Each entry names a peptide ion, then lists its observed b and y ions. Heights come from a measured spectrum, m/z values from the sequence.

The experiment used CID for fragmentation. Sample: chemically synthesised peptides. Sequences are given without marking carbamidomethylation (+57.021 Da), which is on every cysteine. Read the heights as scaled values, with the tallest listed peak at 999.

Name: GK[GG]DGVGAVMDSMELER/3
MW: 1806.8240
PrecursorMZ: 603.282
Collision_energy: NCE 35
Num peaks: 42
175.1190 70 y_1+
209.1264 10 y_3++
286.1454 100 b_5++
300.1666 120 b_2+
304.1616 420 y_2+
314.6561 40 b_6++
339.1680 90 y_5++
350.1747 60 b_7++
382.6840 90 y_6++
399.7089 470 b_8++
415.1936 100 b_3+
417.2456 500 y_3+
440.1975 110 y_7++
465.2291 390 b_9++
472.2150 160 b_4+
505.7177 999 y_8++
522.7426 649 b_10++
546.2882 989 y_4+
555.2519 410 y_9++
566.2586 490 b_11++
571.2834 430 b_5+
590.7704 50 y_10++
619.2812 130 y_11++
628.3049 100 b_6+
631.7788 290 b_12++
668.8154 70 y_12++
677.3287 490 y_5+
696.3001 410 b_13++
697.3262 190 y_13++
699.3420 899 b_7+
752.8422 549 b_14++
754.8396 709 y_14++
764.3607 569 y_6+
798.4105 969 b_8+
817.3635 390 b_15++
875.9086 30 y_15++
879.3876 859 y_7+
929.4509 120 b_9+
1010.4282 549 y_8+
1044.4779 50 b_10+
1109.4966 40 y_9+
1131.5099 20 b_11+

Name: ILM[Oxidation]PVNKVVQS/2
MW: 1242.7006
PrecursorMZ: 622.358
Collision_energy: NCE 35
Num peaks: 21
227.1754 50 b_2+
234.1084 160 y_2+
333.1768 70 y_3+
374.2108 390 b_3+
387.2294 10 y_7++
432.2453 20 y_4+
456.2728 130 b_8++
505.8070 140 b_9++
509.2735 500 y_9++
560.3402 20 y_5+
565.8156 50 y_10++
569.8363 759 b_10++
570.3320 999 b_5+
674.3832 80 y_6+
684.3749 90 b_6+
773.4516 10 y_7+
812.4698 30 b_7+
870.5043 979 y_8+
911.5383 230 b_8+
1010.6067 559 b_9+
1017.5397 70 y_9+

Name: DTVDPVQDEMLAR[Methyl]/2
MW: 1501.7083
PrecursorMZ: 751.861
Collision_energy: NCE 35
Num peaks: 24
260.1717 40 y_2+
316.1503 60 b_3+
373.2558 60 y_3+
431.1772 250 b_4+
438.7158 10 y_7++
488.2500 50 y_8++
504.2963 80 y_4+
528.2300 60 b_5+
536.7764 579 y_9++
594.2899 290 y_10++
627.2985 130 b_6+
633.3389 190 y_5+
643.8241 380 y_11++
694.3480 120 y_12++
870.3840 130 b_8+
876.4244 240 y_7+
975.4928 70 y_8+
999.4266 30 b_9+
1072.5455 999 y_9+
1130.4670 30 b_10+
1187.5725 450 y_10+
1243.5511 70 b_11+
1286.6409 20 y_11+
1314.5883 110 b_12+

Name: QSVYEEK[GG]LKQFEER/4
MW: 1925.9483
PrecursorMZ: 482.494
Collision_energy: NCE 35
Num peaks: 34
175.1190 50 y_1+
216.0979 30 b_2+
217.1057 20 y_3++
279.4802 30 y_6+++
290.6399 110 y_4++
304.1616 260 y_2+
315.1663 20 b_3+
317.1749 10 y_7+++
354.6692 120 y_5++
397.8875 410 y_8+++
407.2154 60 b_9+++
418.7167 280 y_6++
433.2041 340 y_3+
440.9017 360 y_9+++
449.9016 999 b_10+++
475.2587 400 y_7++
489.7300 10 b_7++
498.9244 20 b_11+++
538.2704 919 y_11+++
541.9386 20 b_12+++
546.2720 20 b_8++
571.2932 230 y_12+++
580.2725 400 y_4+
584.9528 10 b_13+++
596.3276 420 y_8++
600.3038 100 y_13+++
607.2722 30 b_5+
610.3195 30 b_9++
660.8489 250 y_9++
674.3488 30 b_10++
708.3311 190 y_5+
725.3702 210 y_10++
736.3148 40 b_6+
806.9019 100 y_11++

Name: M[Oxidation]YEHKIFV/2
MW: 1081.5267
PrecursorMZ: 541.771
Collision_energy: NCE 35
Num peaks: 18
265.1547 360 y_2+
311.1060 93 b_2+
322.2000 10 y_5++
353.1549 10 b_5++
378.2387 31 y_3+
386.7213 21 y_6++
409.6969 144 b_6++
440.1486 124 b_3+
468.2529 72 y_7++
483.2311 999 b_7++
506.3337 175 y_4+
577.2075 62 b_4+
643.3926 155 y_5+
705.3025 124 b_5+
772.4352 103 y_6+
818.3865 433 b_6+
935.4985 10 y_7+
965.4550 31 b_7+

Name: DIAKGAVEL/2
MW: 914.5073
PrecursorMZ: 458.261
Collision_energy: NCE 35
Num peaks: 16
132.1019 70 y_1+
229.1183 280 b_2+
243.1396 430 b_5++
261.1445 150 y_2+
300.1554 30 b_3+
328.1923 50 b_7++
360.2129 70 y_3+
392.7136 659 b_8++
428.2504 50 b_4+
485.2718 20 b_5+
488.2715 40 y_5+
556.3090 160 b_6+
616.3665 50 y_6+
655.3774 639 b_7+
687.4036 470 y_7+
784.4199 999 b_8+

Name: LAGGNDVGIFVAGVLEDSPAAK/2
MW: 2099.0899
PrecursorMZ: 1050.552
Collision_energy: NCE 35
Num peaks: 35
386.2398 70 y_4+
413.2143 20 b_5+
473.2718 120 y_5+
528.2413 60 b_6+
588.2988 60 y_6+
627.3097 60 b_7+
652.3483 20 y_13++
684.3311 50 b_8+
708.8903 10 y_14++
717.3414 170 y_7+
737.4010 20 y_15++
786.9352 20 y_16++
797.4152 110 b_9+
830.4254 370 y_8+
901.4702 30 y_18++
929.4938 90 y_9+
944.4836 110 b_10+
958.4916 70 y_20++
986.5153 719 y_10+
994.0102 80 y_21++
1057.5524 180 y_11+
1114.5891 150 b_12+
1156.6208 350 y_12+
1171.6106 50 b_13+
1270.6790 190 b_14+
1303.6892 999 y_13+
1383.7631 70 b_15+
1416.7733 120 y_14+
1473.7948 779 y_15+
1512.8057 50 b_16+
1572.8632 150 y_16+
1627.8326 120 b_17+
1687.8901 40 y_17+
1714.8646 50 b_18+
1953.9916 20 b_21+

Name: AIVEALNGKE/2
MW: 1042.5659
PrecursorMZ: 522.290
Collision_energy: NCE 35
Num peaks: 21
148.0604 64 y_1+
185.1284 451 b_2+
276.1554 161 y_2+
280.6556 97 y_5++
284.1969 258 b_3+
333.1768 354 y_3+
380.6954 64 y_7++
413.2395 483 b_4+
430.2296 644 y_8++
447.2198 902 y_4+
448.7636 387 b_9++
484.2766 516 b_5+
486.7717 290 y_9++
560.3038 290 y_5+
597.3607 483 b_6+
631.3409 387 y_6+
711.4036 226 b_7+
760.3835 580 y_7+
768.4250 193 b_8+
859.4520 999 y_8+
896.5200 806 b_9+

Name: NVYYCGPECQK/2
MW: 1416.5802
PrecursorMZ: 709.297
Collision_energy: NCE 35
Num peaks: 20
214.1186 60 b_2+
275.1714 20 y_2+
359.6631 20 y_6++
377.1819 320 b_3+
435.2020 80 y_3+
439.6784 20 y_7++
521.2100 20 y_8++
540.2453 120 b_4+
602.7417 999 y_9++
652.2759 60 y_10++
661.2974 140 y_5+
700.2759 220 b_5+
718.3188 430 y_6+
757.2974 60 b_6+
878.3495 519 y_7+
983.3928 50 b_8+
1041.4128 619 y_8+
1143.4233 30 b_9+
1204.4762 689 y_9+
1271.4819 60 b_10+

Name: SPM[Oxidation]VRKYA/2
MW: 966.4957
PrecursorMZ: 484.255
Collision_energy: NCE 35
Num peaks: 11
253.1183 250 y_2+
358.1996 62 b_6++
392.2127 500 y_6++
431.1959 500 b_4+
439.7313 999 b_7++
440.7391 624 y_7++
537.3143 125 y_4+
587.2970 62 b_5+
636.3828 187 y_5+
715.3920 312 b_6+
783.4182 187 y_6+

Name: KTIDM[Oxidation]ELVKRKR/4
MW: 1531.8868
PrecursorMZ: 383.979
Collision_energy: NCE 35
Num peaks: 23
175.1190 70 y_1+
230.1499 84 b_2+
267.1924 113 y_6+++
294.2086 70 y_4++
303.2139 28 y_2+
343.7428 366 y_5++
359.2183 676 y_8+++
367.6731 591 b_6++
397.5606 42 y_9+++
400.2849 408 y_6++
435.2553 239 y_10+++
453.5990 70 b_11+++
458.2609 113 b_4+
459.3150 42 y_3+
464.8062 352 y_7++
468.9379 999 y_11+++
473.7493 14 b_8++
538.3239 56 y_8++
587.4100 28 y_4+
595.8373 281 y_9++
615.8474 14 b_10++
652.3794 14 y_10++
734.3389 28 b_6+

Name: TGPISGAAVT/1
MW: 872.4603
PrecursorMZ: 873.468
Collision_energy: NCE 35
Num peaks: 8
369.2133 10 b_4+
456.2453 10 b_5+
505.2617 30 y_6+
513.2667 20 b_6+
584.3038 80 b_7+
655.3409 200 b_8+
715.3985 40 y_8+
754.4094 999 b_9+

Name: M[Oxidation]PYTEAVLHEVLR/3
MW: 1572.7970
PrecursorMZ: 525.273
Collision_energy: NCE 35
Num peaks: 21
245.0954 73 b_2+
327.1901 414 y_5++
383.7321 195 y_6++
387.2714 122 y_3+
408.1588 73 b_3+
433.2664 97 y_7++
468.7849 366 y_8++
509.2065 49 b_4+
516.3140 414 y_4+
533.3062 171 y_9++
583.8300 999 y_10++
594.2737 73 b_10++
638.2490 49 b_5+
643.8079 24 b_11++
653.3729 390 y_5+
665.3617 585 y_11++
709.2861 73 b_6+
713.8881 609 y_12++
766.4570 122 y_6+
808.3546 97 b_7+
921.4387 49 b_8+